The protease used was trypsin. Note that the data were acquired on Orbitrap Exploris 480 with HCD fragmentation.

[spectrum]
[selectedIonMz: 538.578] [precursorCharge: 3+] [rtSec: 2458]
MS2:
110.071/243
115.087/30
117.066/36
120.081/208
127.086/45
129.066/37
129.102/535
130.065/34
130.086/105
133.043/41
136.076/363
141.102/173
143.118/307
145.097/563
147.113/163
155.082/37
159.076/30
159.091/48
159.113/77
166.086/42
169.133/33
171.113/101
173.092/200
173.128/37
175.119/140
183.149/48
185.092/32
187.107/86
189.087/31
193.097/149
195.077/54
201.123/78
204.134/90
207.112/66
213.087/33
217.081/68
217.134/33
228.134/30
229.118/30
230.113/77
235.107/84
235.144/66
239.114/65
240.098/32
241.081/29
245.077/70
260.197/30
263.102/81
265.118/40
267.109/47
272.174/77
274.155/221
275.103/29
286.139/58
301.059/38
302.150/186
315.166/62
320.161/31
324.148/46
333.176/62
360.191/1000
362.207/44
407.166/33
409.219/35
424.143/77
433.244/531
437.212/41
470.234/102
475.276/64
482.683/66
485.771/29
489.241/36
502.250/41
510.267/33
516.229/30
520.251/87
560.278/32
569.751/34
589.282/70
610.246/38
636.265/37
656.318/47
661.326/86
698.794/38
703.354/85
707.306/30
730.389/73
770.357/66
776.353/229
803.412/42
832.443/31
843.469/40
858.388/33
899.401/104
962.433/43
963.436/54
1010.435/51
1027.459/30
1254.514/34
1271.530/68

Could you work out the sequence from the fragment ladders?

Precursor: m/z 538.578; charge: 3+; neutral mass: 1612.712 Da.

y ions, from the C-terminus, starting at water plus a proton (19.018):
y1 147.113: +128.095 = K
y2 204.134: +57.021 = G
y3 333.176: +129.042 = E
y4 470.234: +137.058 = H
y5 656.318: +186.084 = W
y6 770.357: +114.039 = N
y7 899.401: +129.044 = E
y8 1027.459: +128.058 = Q
y10 1271.530: +244.071 = possibly D + E, or M(+15.99) + P
How far from the last y ion to MH+? 342.19 = possibly R + W

b ladder from the N-terminus, baseline proton = 1.007:
b2 173.092: +172.085 = possibly A + T
b3 230.113: +57.021 = G

Joining the ladders at b 230.113 and y 1271.530: 113.08 = L/I

Result: <gap 172.085>GL<gap 244.071>QENWHEGK, incomplete where a mass is shown. L stands for leucine or isoleucine, which have the same mass.

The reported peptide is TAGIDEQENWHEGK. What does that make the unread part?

Gap 172.085 -> TA (172.085)
Gap 244.071 -> DE (244.070)
Peptide mass: 1612.712 Da (calculated).

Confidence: 0.99
Fragment matches: a2 = 145.097 | y1-H2O = 129.102 | imm(H) = 110.071 | b2 = 173.092 | y1 = 147.113 | y1-NH3 = 130.086 | y7 = 899.401 | y4 = 470.234 | y2 = 204.134 | y2-NH3 = 187.107 | b3 = 230.113 | y10 = 1271.530 | y6 = 770.357 | y3-H2O = 315.166 | y3 = 333.176 | internal-GID = 286.139 | y8-NH3 = 1010.435 | imm(W) = 159.091 | y5 = 656.318 | b2-H2O = 155.082 | y10(2+) = 636.265 | y9-H2O(2+) = 569.751 | y8 = 1027.459